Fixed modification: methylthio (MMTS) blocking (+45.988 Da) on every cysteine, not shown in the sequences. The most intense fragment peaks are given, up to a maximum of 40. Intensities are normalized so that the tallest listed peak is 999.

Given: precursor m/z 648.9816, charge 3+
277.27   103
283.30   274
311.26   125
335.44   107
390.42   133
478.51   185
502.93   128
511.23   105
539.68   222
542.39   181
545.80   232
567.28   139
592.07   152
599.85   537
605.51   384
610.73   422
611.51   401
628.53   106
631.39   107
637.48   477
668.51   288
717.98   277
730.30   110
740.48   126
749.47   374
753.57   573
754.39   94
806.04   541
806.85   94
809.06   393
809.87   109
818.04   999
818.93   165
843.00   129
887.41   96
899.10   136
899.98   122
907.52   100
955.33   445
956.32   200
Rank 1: FYEAVDHKPQYSFGTR
Assignment confidence: 99%
Precursor error: +3.3 ppm
Share of listed intensity explained: 45%
Source protein: Outer dense fiber protein 3 (BEMITA_LOCUS11896, A0A9P0ALU8)
Taxon: Bemisia tabaci
Precursor neutral mass: 1943.923 Da
Order taken from the database: F1-Y2, P9-Q10, S12-R16
Marked peaks: y5 567.28, y6 730.30, y8 955.33, y8(2+) 478.51, y9(2+) 542.39, y10(2+) 610.73, y11(2+) 668.51, y12(2+) 717.98, y13(2+) 753.57, y13(3+) 502.93, y14(2+) 818.04, y14(3+) 545.80, b2 311.26, b4 511.23, y8 M+1 956.32

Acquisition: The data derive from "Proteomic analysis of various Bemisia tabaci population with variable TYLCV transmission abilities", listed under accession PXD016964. The analysed material came from Bemisia tabaci. Experimental condition: material: whole adult insects; medium: cotton seedlings. The sample was digested using trypsin. These spectra were measured on LTQ Orbitrap Velos. Low-resolution MS/MS; allow 0.5 m/z on fragment masses.